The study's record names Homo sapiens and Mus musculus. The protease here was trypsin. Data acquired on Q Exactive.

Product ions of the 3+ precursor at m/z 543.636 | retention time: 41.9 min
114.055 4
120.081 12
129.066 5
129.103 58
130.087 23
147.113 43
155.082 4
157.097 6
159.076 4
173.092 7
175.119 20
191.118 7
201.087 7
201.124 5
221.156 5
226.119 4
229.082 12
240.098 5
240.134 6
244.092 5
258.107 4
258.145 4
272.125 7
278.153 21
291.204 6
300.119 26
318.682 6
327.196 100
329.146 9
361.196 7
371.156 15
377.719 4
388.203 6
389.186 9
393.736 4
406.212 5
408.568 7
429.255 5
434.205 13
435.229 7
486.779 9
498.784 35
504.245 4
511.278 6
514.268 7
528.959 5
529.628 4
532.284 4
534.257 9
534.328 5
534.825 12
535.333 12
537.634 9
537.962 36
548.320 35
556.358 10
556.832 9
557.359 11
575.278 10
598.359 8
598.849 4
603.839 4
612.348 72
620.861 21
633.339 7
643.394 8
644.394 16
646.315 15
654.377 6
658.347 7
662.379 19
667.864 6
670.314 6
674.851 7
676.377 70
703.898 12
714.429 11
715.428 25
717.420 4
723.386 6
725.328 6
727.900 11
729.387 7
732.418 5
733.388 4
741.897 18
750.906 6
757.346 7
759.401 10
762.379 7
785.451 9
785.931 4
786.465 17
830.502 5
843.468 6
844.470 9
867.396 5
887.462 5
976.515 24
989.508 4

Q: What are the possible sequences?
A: RRKPDTIEVQQMK
Confidence: high

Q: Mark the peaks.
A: 129.10 -> y1-18, 130.09 -> y1-17, 147.11 -> y1, 221.16 -> b3^2+, 278.15 -> y2, 318.68 -> b5-17^2+, 327.20 -> b5^2+, 377.72 -> b6^2+, 388.20 -> y3-18, 389.19 -> y3-17, 406.21 -> y3, 498.78 -> b8^2+, 537.63 -> precursor-18^3+, 537.96 -> precursor-17^3+, 548.32 -> b9^2+, 603.84 -> b10-17^2+, 612.35 -> b10^2+, 633.34 -> y5, 667.86 -> b11-17^2+, 676.38 -> b11^2+, 727.90 -> y12-18^2+, 733.39 -> b12-17^2+, 741.90 -> b12^2+, 762.38 -> y6, 976.52 -> y8

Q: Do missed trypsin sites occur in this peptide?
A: 2; cleavage was missed after R1 and R2.

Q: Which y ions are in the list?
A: y1, y2, y3, y5, y6 and y8.

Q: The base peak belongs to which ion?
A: The peak at m/z 327.196 is assigned to b5^2+, which represents the first 5 residues (RRKPD), charge 2+.

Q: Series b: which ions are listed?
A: b3, b5, b6, b8, b9, b10, b11 and b12.